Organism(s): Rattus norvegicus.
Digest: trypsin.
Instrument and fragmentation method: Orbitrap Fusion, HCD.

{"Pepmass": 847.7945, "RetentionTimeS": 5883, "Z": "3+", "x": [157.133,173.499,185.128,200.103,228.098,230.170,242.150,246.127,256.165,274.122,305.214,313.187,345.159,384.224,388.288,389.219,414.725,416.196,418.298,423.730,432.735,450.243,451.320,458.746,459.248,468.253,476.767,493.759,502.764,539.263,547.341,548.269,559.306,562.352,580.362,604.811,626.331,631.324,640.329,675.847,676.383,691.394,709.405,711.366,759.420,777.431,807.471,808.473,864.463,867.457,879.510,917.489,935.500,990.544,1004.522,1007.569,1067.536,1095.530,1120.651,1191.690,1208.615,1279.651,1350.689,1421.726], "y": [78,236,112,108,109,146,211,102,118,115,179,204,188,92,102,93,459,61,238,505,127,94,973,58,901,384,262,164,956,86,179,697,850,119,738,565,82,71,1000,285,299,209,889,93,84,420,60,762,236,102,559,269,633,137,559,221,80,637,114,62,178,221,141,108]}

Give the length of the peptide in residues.
Residues: 18.

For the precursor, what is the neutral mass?
First m/z − 1.00728, then × 3: 2540.362 Da.

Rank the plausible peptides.
1. (tmtpro)-LEETSAC(cam)LAAALQAVEEK(tmtpro): very strong, 99%

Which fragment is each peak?
157.13 = int LA-CO, 185.13 = int LA, 200.10 = int QA, 242.15 = int LQ, 246.13 = int C(cam)L-CO, 256.17 = int LAA, 274.12 = int C(cam)L, 305.21 = intact tag, 313.19 = int ALQ, 345.16 = int AC(cam)L, 384.22 = int AALQ, 416.20 = int AC(cam)LA, 418.30 = b1+, 451.32 = y1+, 547.34 = b2+, 562.35 = y2-H2O+, 580.36 = y2+, 676.38 = b3+, 691.39 = y3-H2O+, 709.41 = y3+, 759.42 = b4-H2O+, 777.43 = b4+, 808.47 = y4+, 864.46 = b5+, 879.51 = y5+, 917.49 = b6-H2O+, 935.50 = b6+, 990.54 = y6-NH3+, 1007.57 = y6+, 1067.54 = a7+, 1095.53 = b7+, 1120.65 = y7+, 1191.69 = y8+, 1208.62 = b8+, 1279.65 = b9+, 1350.69 = b10+, 1421.73 = b11+